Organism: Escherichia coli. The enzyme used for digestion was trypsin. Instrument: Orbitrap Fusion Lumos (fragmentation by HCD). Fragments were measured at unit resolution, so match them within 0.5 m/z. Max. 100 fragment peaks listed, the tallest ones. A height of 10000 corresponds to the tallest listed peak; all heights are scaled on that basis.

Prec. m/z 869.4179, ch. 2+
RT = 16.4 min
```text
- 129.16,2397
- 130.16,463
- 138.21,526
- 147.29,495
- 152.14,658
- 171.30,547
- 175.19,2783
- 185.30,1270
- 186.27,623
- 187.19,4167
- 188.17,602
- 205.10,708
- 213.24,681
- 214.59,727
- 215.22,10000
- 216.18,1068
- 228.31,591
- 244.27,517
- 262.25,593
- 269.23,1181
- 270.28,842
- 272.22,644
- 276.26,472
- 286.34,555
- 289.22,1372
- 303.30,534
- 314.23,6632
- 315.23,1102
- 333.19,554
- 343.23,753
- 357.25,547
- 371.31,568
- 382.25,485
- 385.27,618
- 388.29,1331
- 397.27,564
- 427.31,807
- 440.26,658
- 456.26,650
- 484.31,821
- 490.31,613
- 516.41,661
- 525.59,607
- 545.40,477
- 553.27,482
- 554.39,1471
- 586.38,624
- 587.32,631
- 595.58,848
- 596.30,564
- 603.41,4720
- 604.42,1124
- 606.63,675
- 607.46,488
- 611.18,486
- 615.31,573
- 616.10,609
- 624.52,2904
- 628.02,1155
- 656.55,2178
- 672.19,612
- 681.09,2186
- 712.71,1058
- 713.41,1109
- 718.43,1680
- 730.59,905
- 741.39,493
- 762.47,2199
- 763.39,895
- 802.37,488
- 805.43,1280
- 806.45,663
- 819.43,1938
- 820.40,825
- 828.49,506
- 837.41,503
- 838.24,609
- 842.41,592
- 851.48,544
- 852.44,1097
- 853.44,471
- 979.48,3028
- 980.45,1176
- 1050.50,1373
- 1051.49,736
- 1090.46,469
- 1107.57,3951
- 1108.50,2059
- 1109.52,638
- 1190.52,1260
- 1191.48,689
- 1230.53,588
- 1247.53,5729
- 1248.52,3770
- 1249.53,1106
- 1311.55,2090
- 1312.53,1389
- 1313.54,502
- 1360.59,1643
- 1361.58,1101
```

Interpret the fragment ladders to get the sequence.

Given a precursor m/z of 869.4179 and a charge of 2+, the neutral mass equals 1736.821 Da.

y series (read from the C-terminus; start 19.018, water plus a proton):
y1 175.19: +156.17 = R
y2 289.22: +114.03 = N
y3 388.29: +99.07 = V
y4 516.41: +128.12 = K/Q
y5 603.41: +87.00 = S
y6 718.43: +115.02 = D
y7 819.43: +101.00 = T
y8 979.48: +160.05 = C(+57.02)
y9 1050.50: +71.02 = A
y10 1107.57: +57.07 = G
y12 1311.55: +203.98 = possibly F + G, or G + M(+15.99)
Last y -> MH+ (whole peptide): 426.28 = a gap, left open

From the N-terminus, the b series, with one proton (1.007) as its origin:
b2 215.22: +214.21 = possibly D + V, or L/I + T
b3 314.23: +99.01 = V
b4 427.31: +113.08 = L/I
b5 484.31: +57.00 = G

From b 484.31, y 1107.57 and the neutral mass: 146.96 = a gap consistent with F, or M(+15.99)

From these steps alone: (214.21 Da)VLG(146.96 Da)GAC[Carbamidomethyl]TDS(K/Q)VNR. I and L are not distinguished.

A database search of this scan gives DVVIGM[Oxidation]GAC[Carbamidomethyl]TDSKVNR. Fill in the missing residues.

- DV: calculated 214.095, observed 214.21
- M[Oxidation]: calculated 147.035, observed 146.96
Peptide mass: 1736.819 Da (calculated).

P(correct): 0.99
Ion assignments: y1 = 175.19, y2 = 289.22, y3 = 388.29, y4 = 516.41, y5 = 603.41, y6 = 718.43, y7 = 819.43, y8 = 979.48, y8^2 = 490.31, y9 = 1050.50, y10 = 1107.57, y10^2 = 554.39, y11^2 = 628.02, y12 = 1311.55, y12^2 = 656.55, y14^2 = 762.47, b2 = 215.22, b3 = 314.23, b4 = 427.31, b5 = 484.31, y2-17 = 272.22, y3-17 = 371.31, y5-17 = 586.38, y7-17 = 802.37, y10-17 = 1090.46, b8-18 = 741.39, a2 = 187.19, a3 = 286.34, a5 = 456.26, y5 13C = 604.42, y7 13C = 820.40, y8 13C = 980.45, y9 13C = 1051.49, y10 13C = 1108.50, y12 13C = 1312.53